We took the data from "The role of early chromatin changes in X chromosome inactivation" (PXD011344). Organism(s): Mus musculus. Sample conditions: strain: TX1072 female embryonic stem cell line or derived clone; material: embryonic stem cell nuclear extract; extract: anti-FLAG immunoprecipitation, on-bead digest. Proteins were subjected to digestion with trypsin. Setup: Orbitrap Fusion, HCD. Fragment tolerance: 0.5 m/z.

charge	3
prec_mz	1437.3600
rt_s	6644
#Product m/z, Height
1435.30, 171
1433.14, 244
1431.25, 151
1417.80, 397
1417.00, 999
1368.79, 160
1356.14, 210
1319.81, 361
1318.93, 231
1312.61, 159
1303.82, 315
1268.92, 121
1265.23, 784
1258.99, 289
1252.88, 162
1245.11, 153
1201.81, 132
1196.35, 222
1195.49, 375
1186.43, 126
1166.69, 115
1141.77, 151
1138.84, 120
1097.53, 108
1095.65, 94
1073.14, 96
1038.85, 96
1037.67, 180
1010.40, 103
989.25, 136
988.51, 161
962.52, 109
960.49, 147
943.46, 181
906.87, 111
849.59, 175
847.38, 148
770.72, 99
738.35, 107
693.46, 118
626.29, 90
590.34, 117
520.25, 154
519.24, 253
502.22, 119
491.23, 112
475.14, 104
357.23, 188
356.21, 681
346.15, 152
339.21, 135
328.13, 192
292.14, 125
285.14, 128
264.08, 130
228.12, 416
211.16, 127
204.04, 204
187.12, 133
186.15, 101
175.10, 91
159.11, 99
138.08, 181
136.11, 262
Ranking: none found